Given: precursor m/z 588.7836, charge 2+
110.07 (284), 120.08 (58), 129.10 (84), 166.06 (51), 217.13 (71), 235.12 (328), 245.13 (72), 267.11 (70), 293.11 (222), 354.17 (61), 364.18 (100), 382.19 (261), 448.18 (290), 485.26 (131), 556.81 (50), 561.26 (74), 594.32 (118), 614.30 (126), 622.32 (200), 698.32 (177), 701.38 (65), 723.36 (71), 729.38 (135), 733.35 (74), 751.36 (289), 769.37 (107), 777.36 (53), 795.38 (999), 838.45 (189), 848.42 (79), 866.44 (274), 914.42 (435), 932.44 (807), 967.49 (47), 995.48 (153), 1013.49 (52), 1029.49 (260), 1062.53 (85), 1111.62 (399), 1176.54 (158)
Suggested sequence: FPHPHIHEY
Certainty: 0.99
Modified residues: none
Elemental formula: C57H73N15O13
Calculated mass: 1175.5512 Da
Error: +1.2 ppm
Intensity explained: 75%
Order not shown by the fragments: none
Interpreted peaks:
* 110.07 = immonium H
* 120.08 = immonium F
* 217.13 = a2
* 235.12 = internal PH
* 245.13 = b2
* 267.11 = internal HE
* 293.11 = y2-H2O
* 364.18 = b3-H2O
* 382.19 = b3
* 448.18 = y3
* 485.26 = internal HPHI
* 561.26 = y4
* 614.30 = internal PHIHE
* 698.32 = y5
* 701.38 = a6
* 729.38 = b6
* 777.36 = y6-H2O
* 795.38 = y6
* 838.45 = a7
* 866.44 = b7
* 914.42 = y7-H2O
* 932.44 = y7
* 967.49 = a8
* 995.48 = b8
* 1029.49 = y8

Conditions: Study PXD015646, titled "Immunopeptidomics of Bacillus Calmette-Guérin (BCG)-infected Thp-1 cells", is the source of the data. Sample conditions: organism: Homo sapiens infected with Mycobacterium bovis BCG; strain: THP-1; material: macrophage-like cells (PMA-differentiated); treatment: infection with BCG-GFP; extract: HLA class I-bound peptides (W6/32 immunoprecipitation); fraction: pooled odd HPLC fractions. Prep note: protease digestion skipped. Instrument used: Orbitrap Fusion Lumos.